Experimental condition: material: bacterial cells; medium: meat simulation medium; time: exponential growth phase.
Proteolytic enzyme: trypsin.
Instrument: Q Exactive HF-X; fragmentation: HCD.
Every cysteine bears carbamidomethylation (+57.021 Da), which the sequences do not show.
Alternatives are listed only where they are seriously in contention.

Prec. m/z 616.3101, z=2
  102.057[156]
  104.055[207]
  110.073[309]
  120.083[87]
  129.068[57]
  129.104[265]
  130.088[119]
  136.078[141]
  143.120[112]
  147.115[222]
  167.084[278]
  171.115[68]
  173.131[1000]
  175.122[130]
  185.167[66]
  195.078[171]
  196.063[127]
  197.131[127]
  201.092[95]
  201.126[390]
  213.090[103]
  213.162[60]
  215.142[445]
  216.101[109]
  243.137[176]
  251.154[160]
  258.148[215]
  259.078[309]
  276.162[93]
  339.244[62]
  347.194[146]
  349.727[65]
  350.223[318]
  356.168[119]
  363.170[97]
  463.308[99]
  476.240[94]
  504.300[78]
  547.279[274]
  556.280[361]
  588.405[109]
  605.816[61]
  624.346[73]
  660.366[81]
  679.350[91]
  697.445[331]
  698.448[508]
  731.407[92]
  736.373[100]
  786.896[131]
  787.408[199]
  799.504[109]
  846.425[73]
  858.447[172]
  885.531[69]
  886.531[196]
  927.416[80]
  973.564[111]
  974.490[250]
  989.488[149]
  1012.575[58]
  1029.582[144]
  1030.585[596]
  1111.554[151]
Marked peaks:
| m/z | ion |
|---|---|
| 147.115 | y1 |
| 624.346 | y5 |
| 787.408 | y6 |
| 858.447 | y7 |
| 989.488 | y8 |
| 243.137 | b2 |
| 129.104 | y1-H2O |
| 130.088 | y1-NH3 |
| 356.168 | b3-H2O |
| 102.057 | a1 |
| 215.142 | a2 |
| 104.055 | immonium M |
| 136.078 | immonium Y |
Leading candidate: EIMAYNYTVK
Est. probability: 90%
Next best: none in contention
Modified residues: none
Calculated mass: 1230.5955 Da
Explained intensity: 21%
Backbone bonds with an ion: 5 of 9
Species: Carnobacterium divergens
Observed mass: 1230.606 Da
Order taken from the database: E1-I2, N6-V9
Looks chimeric with: EM(ox)TNFVHGADALAEAEK, charge 3, m/z 616.96; its peaks: y2 276.162, y4 476.240, y5 547.279, y6 660.366, y7 731.407, y10 974.490, y11 1111.554